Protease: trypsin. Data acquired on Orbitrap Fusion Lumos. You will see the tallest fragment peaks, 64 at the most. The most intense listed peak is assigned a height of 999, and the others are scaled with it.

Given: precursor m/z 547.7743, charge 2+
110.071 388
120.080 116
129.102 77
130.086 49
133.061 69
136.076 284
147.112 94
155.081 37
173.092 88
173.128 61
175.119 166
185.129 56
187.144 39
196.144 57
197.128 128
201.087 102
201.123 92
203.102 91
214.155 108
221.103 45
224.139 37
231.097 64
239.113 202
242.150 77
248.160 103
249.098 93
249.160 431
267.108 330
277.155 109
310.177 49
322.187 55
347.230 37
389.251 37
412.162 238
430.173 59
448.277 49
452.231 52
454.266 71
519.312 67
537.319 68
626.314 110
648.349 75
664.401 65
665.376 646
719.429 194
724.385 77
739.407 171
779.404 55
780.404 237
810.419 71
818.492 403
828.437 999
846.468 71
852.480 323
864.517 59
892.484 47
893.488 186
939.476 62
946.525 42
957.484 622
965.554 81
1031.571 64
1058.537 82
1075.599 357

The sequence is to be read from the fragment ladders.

The 2+ precursor at m/z 547.7743 corresponds to a neutral mass of 1093.534 Da.

Start at 19.018 (water plus a proton) and follow the y series from the C-terminus:
y1 175.119: +156.101 = R
y2 322.187: +147.068 = F
y 665.376: +343.189 = an open gap
y 828.437: +163.061 = Y
y 957.484: +129.047 = E
Last y ion to MH+: 137.06 = H

b series from the N-terminal end, starting value H+ (1.007):
b2 267.108: +266.101 = a gap that fits E + H (order open)
b3 430.173: +163.065 = Y

What the steps support is HEY{343.189}FR; they leave the rest open.

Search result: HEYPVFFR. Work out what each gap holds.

The gap of 343.189 is PVF, calculated 343.190.
Calculated mass 1093.535 Da; observed 1093.534 Da.

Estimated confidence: very high
Labelled peaks: {"immonium H": 110.071, "immonium F": 120.080, "immonium Y": 136.076, "y1": 175.119, "int(PV)": 197.128, "a2": 239.113, "b2-H2O": 249.098, "b2": 267.108, "y2": 322.187, "b3-H2O": 412.162, "b3": 430.173, "y3-NH3": 452.231, "y5-NH3": 648.349, "y5": 665.376, "y6": 828.437, "y7-H2O": 939.476, "y7": 957.484}